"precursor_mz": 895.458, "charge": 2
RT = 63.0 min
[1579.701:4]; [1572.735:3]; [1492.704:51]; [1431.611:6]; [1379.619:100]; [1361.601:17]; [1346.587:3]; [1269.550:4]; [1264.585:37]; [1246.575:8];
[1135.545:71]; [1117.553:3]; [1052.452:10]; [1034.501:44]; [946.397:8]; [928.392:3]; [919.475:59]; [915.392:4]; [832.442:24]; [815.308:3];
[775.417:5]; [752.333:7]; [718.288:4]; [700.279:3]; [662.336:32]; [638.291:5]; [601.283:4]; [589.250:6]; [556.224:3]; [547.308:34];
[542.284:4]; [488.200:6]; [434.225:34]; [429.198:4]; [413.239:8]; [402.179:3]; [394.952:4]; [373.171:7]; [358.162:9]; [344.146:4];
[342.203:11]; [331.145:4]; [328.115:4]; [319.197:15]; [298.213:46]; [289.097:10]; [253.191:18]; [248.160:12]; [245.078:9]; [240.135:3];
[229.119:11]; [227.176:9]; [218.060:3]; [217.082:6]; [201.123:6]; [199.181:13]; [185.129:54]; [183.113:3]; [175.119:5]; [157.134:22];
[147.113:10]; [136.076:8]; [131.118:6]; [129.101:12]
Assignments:
129.101,y1-H2O
147.113,y1
157.134,a2
185.129,b2
199.181,internal-IL-CO
201.123,internal-LD-CO
217.082,internal-TD
227.176,internal-IL
229.119,internal-LD
245.078,internal-DE
248.160,y2
298.213,b3
319.197,y3
342.203,internal-ILD
344.146,internal-DID
358.162,internal-LDE
373.171,internal-DSGL
413.239,internal-AILD
434.225,y4
547.308,y5
662.336,y6
775.417,y7
832.442,y8
919.475,y9
1034.501,y10
1135.545,y11
1246.575,y12-H2O
1264.585,y12
1361.601,y13-H2O
1379.619,y13
1492.704,y14
Suggested sequence: LAILDETDSGLDIDATK, 99%
Mods: none
Theoretical neutral mass: 1788.8993 Da
Neutral mass: 1788.901 Da

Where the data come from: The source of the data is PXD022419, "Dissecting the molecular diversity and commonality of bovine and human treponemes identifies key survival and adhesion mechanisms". Recorded for this sample: organism: Treponema phagedenis; material: cell pellet. Enzyme used for proteolysis: trypsin. Which instrument? Q Exactive.